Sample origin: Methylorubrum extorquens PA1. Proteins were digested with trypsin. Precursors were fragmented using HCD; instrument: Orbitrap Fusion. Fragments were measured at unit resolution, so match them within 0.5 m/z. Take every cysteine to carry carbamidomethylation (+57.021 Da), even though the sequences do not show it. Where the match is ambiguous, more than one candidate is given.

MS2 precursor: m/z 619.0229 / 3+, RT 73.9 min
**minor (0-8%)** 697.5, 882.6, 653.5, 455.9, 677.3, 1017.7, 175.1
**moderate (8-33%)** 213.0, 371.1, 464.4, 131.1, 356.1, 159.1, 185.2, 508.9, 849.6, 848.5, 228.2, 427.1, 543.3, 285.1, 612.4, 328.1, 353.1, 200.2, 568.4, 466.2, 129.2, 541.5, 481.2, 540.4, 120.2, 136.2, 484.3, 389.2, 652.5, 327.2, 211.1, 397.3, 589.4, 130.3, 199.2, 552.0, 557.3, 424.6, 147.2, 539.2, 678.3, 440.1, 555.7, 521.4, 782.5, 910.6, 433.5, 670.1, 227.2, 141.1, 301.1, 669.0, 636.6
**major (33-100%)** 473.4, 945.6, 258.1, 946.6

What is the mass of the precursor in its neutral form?
Subtract 1.00728 from the m/z and multiply the result by 3: 1854.047 Da.

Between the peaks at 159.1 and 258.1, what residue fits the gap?
Observed difference: 99.0. Matching residue: valine (V). Residue mass: 99.1.

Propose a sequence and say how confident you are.
SAVLLAGLNAPGTTTVIEK (confidence 0.99)

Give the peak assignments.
{"y1": 147.2, "y3": 389.2, "y5": 589.4, "y8": 848.5, "y9": 945.6, "y9^2": 473.4, "y10^2": 508.9, "b2": 159.1, "b3": 258.1, "b5": 484.3, "b7": 612.4, "b10": 910.6, "b10^2": 455.9, "b2-18": 141.1, "a2": 131.1, "a8": 697.5, "a10": 882.6, "y9+i": 946.6}

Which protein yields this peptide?
3-phosphoshikimate 1-carboxyvinyltransferase (aroA, B7KZL6), residues 180 to 198.

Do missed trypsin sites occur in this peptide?
Zero.

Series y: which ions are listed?
y1, y3, y5, y8, y9 and y10.

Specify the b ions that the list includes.
b2, b3, b5, b7 and b10.